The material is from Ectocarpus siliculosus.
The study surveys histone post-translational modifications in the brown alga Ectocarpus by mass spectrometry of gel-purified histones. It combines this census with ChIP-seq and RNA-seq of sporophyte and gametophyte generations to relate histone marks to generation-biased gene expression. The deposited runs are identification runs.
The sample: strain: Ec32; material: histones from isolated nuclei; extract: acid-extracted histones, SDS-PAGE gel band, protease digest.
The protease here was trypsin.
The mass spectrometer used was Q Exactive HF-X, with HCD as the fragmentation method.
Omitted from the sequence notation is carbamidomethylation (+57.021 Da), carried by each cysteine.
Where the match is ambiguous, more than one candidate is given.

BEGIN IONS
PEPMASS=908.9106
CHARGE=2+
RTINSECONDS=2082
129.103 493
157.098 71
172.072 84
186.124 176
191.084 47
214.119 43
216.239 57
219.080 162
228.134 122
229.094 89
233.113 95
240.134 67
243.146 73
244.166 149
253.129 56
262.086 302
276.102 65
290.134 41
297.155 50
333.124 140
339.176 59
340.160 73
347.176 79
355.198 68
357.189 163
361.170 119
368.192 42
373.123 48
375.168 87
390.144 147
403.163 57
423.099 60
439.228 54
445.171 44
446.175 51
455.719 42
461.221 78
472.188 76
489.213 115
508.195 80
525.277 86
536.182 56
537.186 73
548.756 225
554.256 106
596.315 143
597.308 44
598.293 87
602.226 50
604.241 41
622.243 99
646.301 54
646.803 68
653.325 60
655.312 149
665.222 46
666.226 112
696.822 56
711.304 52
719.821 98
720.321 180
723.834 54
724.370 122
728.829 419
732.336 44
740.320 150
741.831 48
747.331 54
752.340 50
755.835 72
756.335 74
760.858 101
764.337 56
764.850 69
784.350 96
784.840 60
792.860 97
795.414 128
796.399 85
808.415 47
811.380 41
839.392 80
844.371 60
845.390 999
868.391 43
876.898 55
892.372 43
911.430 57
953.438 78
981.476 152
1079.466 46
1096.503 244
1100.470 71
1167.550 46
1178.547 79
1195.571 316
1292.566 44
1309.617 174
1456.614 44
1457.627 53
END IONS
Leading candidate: NGGKPAAGAADADVNM[Oxidation]AGVD 0.99
Formula: C72H117N23O30S | Monoisotopic mass: 1815.8057 Da | Protein match: 50S ribosomal protein L24, chloroplastic (Esi_0091_0005, D7G8N0) | Stretches of unproven order: N1-G2, P5-A6, G8-A9, V19-D20
Interpreted peaks:
* 233.113 = y2
* 290.134 = y3
* 361.170 = y4
* 622.243 = y6
* 172.072 = b2
* 229.094 = b3
* 357.189 = b4
* 525.277 = b6
* 596.315 = b7
* 724.370 = b9
* 795.414 = b10
* 455.719 = b11²⁺
* 981.476 = b12
* 1096.503 = b13
* 548.756 = b13²⁺
* 1195.571 = b14
* 598.293 = b14²⁺
* 1309.617 = b15
* 655.312 = b15²⁺
* 728.829 = b16²⁺
* 764.337 = b17²⁺
* 792.860 = b18²⁺
* 604.241 = y6-H2O
* 339.176 = b4-H2O
* 340.160 = b4-NH3
* 1079.466 = b13-NH3
* 1178.547 = b14-NH3
* 646.301 = b15-H2O²⁺
* 646.803 = b15-NH3²⁺
* 719.821 = b16-H2O²⁺
* 720.321 = b16-NH3²⁺
* 755.835 = b17-NH3²⁺
* 784.350 = b18-NH3²⁺
* 228.134 = internal AGV
* 240.134 = internal PAA
* 243.146 = internal GGK
* 276.102 = internal M[Oxidation]AG
* 297.155 = internal PAAG
* 333.124 = internal NM[Oxidation]A
* 368.192 = internal PAAGA
* 375.168 = internal M[Oxidation]AGV
* 390.144 = internal NM[Oxidation]AG
* 439.228 = internal PAAGAA
* 756.335 = b17-NH3²⁺ iso1